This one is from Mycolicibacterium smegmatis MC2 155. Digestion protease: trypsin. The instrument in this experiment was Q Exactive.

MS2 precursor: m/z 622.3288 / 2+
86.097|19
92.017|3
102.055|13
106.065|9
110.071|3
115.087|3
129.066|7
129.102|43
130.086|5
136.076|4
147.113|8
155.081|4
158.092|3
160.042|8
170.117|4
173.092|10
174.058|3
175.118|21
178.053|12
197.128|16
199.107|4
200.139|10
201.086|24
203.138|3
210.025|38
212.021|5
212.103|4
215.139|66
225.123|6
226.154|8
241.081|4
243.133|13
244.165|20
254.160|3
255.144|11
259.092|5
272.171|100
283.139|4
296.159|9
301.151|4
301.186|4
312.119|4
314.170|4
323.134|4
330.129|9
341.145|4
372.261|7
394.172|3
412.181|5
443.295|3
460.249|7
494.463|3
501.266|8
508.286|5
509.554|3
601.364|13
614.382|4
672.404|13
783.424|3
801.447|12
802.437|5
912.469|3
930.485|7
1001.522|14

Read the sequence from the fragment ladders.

Taking the precursor at m/z 622.3288 with its charge of 2+, we get a neutral mass of 1242.643 Da.

y ladder as read from the C-terminus, with water plus a proton (19.018) as the base:
y1 147.113: +128.095 = K
y2 244.165: +97.052 = P
y3 372.261: +128.096 = K
y4 443.295: +71.034 = A
y6 601.364: +158.069 = a mass that would fit A + S, or G + T
y7 672.404: +71.040 = A
y8 801.447: +129.043 = E
y9 930.485: +129.038 = E
y10 1001.522: +71.037 = A
Remainder from the last y ion to MH+: 242.13 = a mass that would fit E + L/I, or K + N

b-ion series, N-terminus onward, starting at 1.007 (a proton):
b2 243.133: +242.126 = a mass that would fit E + L/I, or K + N
b3 314.170: +71.037 = A

Combined: (242.126 Da)AEEA(158.069 Da)AKPK. These steps give only the mass of each gap.

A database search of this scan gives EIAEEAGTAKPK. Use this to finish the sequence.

The gap of 242.126 is EI, calculated 242.127.
The gap of 158.069 is GT, calculated 158.069.
Whole peptide: calculated 1242.646 Da, measured 1242.643.

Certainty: firm, 99%
Fragment matches:
L/I immonium 86.10
a1 102.06
y1-H2O 129.10
y1-NH3 130.09
y1 147.11
a2 215.14
b2-H2O 225.12
y2-H2O 226.15
b2 243.13
y2 244.17
b3-H2O 296.16
int. AGTA 301.15
y6^2+ 301.19
int. AEE-H2O 312.12
b3 314.17
int. AEE 330.13
y3 372.26
y4 443.30
y10^2+ 501.27
y6 601.36
y7 672.40
y8-H2O 783.42
y8 801.45
y9-H2O 912.47
y9 930.49
y10 1001.52